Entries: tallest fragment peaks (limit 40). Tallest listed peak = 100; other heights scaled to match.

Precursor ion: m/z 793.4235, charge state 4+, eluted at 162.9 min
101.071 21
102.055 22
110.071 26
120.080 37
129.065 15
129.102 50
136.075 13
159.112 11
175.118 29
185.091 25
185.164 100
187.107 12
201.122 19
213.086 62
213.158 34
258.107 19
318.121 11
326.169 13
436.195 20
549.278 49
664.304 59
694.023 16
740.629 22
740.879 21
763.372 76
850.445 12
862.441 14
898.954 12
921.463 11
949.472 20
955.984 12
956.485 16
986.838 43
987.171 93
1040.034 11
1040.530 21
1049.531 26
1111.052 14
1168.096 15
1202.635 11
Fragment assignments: [(175.12, "y1"), (436.20, "y3"), (549.28, "y4"), (664.30, "y5"), (763.37, "y6"), (862.44, "y7"), (949.47, "y8"), (1111.05, "y20 2+"), (986.84, "y27 3+"), (213.16, "b2"), (318.12, "y2-NH3"), (185.16, "a2"), (159.11, "internal VS-CO"), (185.09, "internal PD-CO"), (187.11, "internal VS"), (213.09, "internal PD"), (326.17, "internal IPD"), (120.08, "immonium F"), (987.17, "y27 3+ isotope")]
Top candidate: VIPDLNGKLTGMAFRVPTPDVSVVDLTC[+57.0215]R (confidence 90%)
Molecular formula: C139H232N38O42S2
Calculated mass: 3169.6628 Da
Backbone bonds with an ion: 9 of 28

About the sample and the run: The sample material stems from Brugia malayi. The proteins underwent trypsin digestion. MS/MS acquired on Q Exactive.